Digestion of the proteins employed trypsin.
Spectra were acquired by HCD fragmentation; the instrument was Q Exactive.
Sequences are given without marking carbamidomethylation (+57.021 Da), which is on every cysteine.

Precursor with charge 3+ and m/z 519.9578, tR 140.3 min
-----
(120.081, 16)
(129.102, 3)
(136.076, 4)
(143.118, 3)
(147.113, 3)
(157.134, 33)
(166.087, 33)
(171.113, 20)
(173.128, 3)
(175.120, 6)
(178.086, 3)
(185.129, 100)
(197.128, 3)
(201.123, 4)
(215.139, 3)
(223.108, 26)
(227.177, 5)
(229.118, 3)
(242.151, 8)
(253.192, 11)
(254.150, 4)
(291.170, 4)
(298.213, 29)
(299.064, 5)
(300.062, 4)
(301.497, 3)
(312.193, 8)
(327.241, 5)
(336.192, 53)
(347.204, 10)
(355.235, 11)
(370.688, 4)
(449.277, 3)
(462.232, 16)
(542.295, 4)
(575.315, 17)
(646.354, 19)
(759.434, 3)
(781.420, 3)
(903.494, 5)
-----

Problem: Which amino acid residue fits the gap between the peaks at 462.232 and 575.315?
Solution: A gap of 113.083 fits leucine or isoleucine (L/I), residue mass 113.084.

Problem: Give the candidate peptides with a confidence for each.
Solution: ATVQAAIGSLALDTAR
Chance of being right: 0.98
Lower-ranked matches: none found

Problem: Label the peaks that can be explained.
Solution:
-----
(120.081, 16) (none)
(129.102, 3) (none)
(136.076, 4) (none)
(143.118, 3) (none)
(147.113, 3) (none)
(157.134, 33) (none)
(166.087, 33) (none)
(171.113, 20) (none)
(173.128, 3) (none)
(175.120, 6) (y_1)
(178.086, 3) (none)
(185.129, 100) (none)
(197.128, 3) (none)
(201.123, 4) (none)
(215.139, 3) (none)
(223.108, 26) (y_4-NH3^2)
(227.177, 5) (none)
(229.118, 3) (none)
(242.151, 8) (internal AIG)
(253.192, 11) (none)
(254.150, 4) (b_3-H2O)
(291.170, 4) (none)
(298.213, 29) (internal LAL)
(299.064, 5) (none)
(300.062, 4) (none)
(301.497, 3) (none)
(312.193, 8) (none)
(327.241, 5) (none)
(336.192, 53) (none)
(347.204, 10) (y_3)
(355.235, 11) (none)
(370.688, 4) (none)
(449.277, 3) (none)
(462.232, 16) (y_4)
(542.295, 4) (b_6)
(575.315, 17) (y_5)
(646.354, 19) (y_6)
(759.434, 3) (y_7)
(781.420, 3) (b_9-H2O)
(903.494, 5) (y_9)
-----

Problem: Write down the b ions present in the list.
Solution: b6.